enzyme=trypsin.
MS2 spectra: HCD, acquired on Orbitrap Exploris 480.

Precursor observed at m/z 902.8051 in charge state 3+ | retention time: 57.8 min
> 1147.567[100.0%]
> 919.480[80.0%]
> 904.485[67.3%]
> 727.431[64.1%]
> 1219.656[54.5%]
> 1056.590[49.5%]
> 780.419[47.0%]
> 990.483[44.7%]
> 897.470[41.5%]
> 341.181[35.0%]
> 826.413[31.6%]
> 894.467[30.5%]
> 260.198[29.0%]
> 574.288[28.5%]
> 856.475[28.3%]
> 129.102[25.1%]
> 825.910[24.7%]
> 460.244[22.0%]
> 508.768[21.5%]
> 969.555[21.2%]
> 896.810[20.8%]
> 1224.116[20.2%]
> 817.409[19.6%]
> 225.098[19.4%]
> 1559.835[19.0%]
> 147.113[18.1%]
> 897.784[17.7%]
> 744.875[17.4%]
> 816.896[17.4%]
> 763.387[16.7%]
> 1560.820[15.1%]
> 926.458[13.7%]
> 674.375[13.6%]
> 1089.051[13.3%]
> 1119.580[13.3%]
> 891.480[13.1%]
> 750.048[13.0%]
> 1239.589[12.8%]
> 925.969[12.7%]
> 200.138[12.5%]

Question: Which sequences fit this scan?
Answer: {"SHLGRPDGVPMPDKYSLEPVAAELK": 0.99}

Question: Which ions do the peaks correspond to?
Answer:
1147.567,b11
919.480,b9
727.431,y7
1219.656,y11
1056.590,y10
780.419,y14(2+)
990.483,b18(2+)
341.181,int PDK
826.413,b15(2+) M+1
894.467,y16(2+)
260.198,y2
574.288,b11(2+)
856.475,y8
129.102,y1-18
825.910,b15(2+)
460.244,b9(2+)
508.768,b10(2+)
969.555,y9
896.810,p-18(3+)
1224.116,b23(2+)
817.409,b15-17(2+)
225.098,b2
1559.835,y14
147.113,y1
816.896,b15-18(2+)
763.387,b7
674.375,y12(2+)
1119.580,a11
891.480,a9
925.969,b17(2+)

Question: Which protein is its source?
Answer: Phosphoglycerate kinase 1 (Pgk1, P09411), residues 62 to 86.